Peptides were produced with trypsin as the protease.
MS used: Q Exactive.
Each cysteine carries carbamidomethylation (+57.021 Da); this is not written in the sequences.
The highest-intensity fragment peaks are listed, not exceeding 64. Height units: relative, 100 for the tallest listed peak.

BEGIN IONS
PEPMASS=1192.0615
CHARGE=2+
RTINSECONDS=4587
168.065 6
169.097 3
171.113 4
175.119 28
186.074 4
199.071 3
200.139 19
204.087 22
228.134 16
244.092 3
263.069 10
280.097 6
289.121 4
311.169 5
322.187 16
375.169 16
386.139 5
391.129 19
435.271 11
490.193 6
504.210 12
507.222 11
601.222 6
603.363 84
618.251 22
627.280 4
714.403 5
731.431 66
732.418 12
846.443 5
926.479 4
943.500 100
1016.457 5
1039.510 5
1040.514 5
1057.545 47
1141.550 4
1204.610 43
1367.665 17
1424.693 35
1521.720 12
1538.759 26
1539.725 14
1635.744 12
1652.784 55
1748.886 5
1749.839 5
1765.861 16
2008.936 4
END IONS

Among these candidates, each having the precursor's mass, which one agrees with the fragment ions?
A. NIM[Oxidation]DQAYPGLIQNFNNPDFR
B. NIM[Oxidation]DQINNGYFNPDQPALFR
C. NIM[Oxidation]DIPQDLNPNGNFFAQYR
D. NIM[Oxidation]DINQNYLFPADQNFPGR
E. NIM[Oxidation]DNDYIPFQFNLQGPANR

Candidate B.

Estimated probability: 0.99
What each peak is: y1 +R (175.119), y2 +F (322.187), y3 +L (435.271), y5 +PA (603.363), y6 +Q (731.431), y7 +D (846.443), y8 +P (943.500), y9 +N (1057.545), y10 +F (1204.610), y11 +Y (1367.665), y12 +G (1424.693), y13 +N (1538.759), y14 +N (1652.784), y15 +I (1765.861), y17 +DQ (2008.936), b2 +NI (228.134), b3 +M[Oxidation] (375.169), b4 +D (490.193), b5 +Q (618.251), b9 (1016.457), y6-NH3 (714.403), y8-NH3 (926.479), y9-NH3 (1040.514), y13-NH3 (1521.720), y14-NH3 (1635.744), b3-CH4SO (311.169), b5-NH3 (601.222), a2 (200.139), internal PA (169.097), internal DQ (244.092), internal M[Oxidation]D (263.069), internal M[Oxidation]DQ (391.129), internal IM[Oxidation]DQ (504.210)